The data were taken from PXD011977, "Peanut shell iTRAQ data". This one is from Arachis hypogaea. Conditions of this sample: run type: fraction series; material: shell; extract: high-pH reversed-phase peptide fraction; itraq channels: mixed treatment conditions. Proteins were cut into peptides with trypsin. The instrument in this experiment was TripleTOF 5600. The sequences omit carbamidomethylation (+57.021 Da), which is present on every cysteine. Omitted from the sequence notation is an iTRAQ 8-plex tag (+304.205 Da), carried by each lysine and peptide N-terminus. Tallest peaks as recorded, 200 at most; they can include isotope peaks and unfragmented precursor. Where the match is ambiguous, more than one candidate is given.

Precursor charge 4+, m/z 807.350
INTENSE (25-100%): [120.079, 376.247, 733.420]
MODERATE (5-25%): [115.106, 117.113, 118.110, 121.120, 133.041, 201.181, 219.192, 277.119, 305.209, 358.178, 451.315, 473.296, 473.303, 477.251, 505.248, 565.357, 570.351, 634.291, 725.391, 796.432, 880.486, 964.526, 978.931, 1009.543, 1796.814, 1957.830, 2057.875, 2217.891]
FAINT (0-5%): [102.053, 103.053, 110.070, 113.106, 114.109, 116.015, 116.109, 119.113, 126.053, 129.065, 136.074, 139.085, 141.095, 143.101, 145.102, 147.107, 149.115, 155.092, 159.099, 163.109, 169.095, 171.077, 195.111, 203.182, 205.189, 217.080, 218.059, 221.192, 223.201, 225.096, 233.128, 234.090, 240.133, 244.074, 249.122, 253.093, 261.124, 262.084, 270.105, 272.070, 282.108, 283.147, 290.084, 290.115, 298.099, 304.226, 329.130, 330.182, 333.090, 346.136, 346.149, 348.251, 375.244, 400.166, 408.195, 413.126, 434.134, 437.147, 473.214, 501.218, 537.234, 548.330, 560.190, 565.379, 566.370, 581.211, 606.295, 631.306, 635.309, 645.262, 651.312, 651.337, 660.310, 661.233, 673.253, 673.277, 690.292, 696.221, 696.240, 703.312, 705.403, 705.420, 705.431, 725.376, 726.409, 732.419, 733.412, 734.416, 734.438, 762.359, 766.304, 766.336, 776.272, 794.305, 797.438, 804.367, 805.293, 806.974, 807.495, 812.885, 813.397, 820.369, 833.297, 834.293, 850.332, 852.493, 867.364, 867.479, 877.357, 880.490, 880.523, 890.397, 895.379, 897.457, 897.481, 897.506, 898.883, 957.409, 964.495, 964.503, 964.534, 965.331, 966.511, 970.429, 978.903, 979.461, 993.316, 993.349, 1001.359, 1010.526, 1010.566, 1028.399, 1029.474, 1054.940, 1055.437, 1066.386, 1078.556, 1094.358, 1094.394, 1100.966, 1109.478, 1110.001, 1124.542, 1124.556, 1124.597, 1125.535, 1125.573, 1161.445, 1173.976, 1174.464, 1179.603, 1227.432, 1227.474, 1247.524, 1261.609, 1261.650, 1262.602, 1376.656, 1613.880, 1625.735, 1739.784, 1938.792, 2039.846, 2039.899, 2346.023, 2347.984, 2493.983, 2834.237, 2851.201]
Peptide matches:
1) APPYFECTCGDTFDHCPAACNK (very strong)
Elemental formula: C124[13C]14H204N36[15N]2O43S4
Calculated mass: 3225.4238 Da
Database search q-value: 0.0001
From protein: Bowman-Birk type proteinase inhibitor B-II (P01067)
Protein's organism: Arachis hypogaea
Assignments: 376.247: b1; 733.420: b4; 964.526: y6; 634.291: int. PPYFE; 725.391: y3; 1796.814: y13; 121.120: reporter; 505.248: int. PPYF; 2057.875: y15; 451.315: y1; 565.357: y2; 115.106: reporter; 880.486: b5; 358.178: int. PPY; 117.113: reporter; 796.432: y4; 1009.543: b6; 118.110: reporter; 978.931: y14^2; 473.303: b2; 277.119: int. FE; 2217.891: y16; 570.351: b3; 1124.556: y7; 348.251: a1; 119.113: reporter; 110.070: Imm-H; 113.106: reporter; 136.074: Imm-Y; 812.885: y11^2; 262.084: int. CT; 298.099: int. HC; 400.166: int. CPAA; 233.128: int. PY-28; 114.109: reporter; 249.122: int. TF; 1109.478: y16^2; 253.093: int. DH; 116.109: reporter; 1739.784: y12; 261.124: int. PY; 2851.201: y21; 537.234: int. PYFE; 631.306: y8^2; 234.090: int. CT-28; 1173.976: y17^2; 1938.792: y14-18; 434.134: int. TCGD; 413.126: int. DHC; 867.479: y5; 408.195: int. PYF; 1261.609: y8; 329.130: int. CPA; 852.493: a5; 244.074: int. CT-18; 560.190: int. FDHC; 762.359: y10^2; 2039.846: y15-18; 797.438: y4 M+1; 195.111: int. PP; 218.059: int. CG; 890.397: y13-17^2; 2493.983: y18; 804.367: y11-17^2; 705.420: a4; 1247.524: y18^2; 548.330: y2-17; 437.147: int. FEC; 1376.656: y9; 240.133: int. PAA; 1262.602: y8 M+1; 1100.966: y16-17^2